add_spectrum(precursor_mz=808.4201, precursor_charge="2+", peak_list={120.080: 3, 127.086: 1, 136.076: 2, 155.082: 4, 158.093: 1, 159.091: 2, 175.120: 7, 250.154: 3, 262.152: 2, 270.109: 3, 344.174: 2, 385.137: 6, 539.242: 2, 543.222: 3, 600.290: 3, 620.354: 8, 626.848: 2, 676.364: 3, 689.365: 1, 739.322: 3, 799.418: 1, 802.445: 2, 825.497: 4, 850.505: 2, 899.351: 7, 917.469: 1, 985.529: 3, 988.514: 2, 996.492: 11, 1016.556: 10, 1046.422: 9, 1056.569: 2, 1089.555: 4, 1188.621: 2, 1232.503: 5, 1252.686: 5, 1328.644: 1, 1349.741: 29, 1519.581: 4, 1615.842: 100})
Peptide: (-17.03)-QQFGRPIADFQGLR [probable]
Modifications: cyclisation to pyroglutamate on the N-terminus | Molecular formula: C73H110N22O20 | Bond coverage: 4 of 13 | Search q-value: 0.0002 | From protein: Acyl-CoA dehydrogenase (acdA1, A0ABY3YTN0) | Species: Streptomyces rimosus | Order taken from the database: Q1-R5, P6-D9, F10-G12
Peaks accounted for: precursor (1615.842); b9 (996.492); y9 (1016.556); y5 (620.354); y1 (175.120); F immonium (120.080); b5 (600.290); precursor-18^2+ (799.418); b12 (1328.644); y1-17 (158.093)

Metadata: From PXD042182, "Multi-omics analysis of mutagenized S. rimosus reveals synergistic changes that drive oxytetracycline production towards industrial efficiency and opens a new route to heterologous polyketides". Sample origin: Streptomyces rimosus subsp. rimosus. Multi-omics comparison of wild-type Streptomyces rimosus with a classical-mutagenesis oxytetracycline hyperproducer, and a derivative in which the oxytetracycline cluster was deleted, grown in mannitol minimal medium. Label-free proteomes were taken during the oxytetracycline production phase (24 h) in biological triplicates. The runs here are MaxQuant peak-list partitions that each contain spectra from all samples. The sample: material: cells. Protease for the digest: trypsin. The experiment used Q Exactive HF as its mass spectrometer. The software merged each recognised isotope cluster into one peak at charge 1.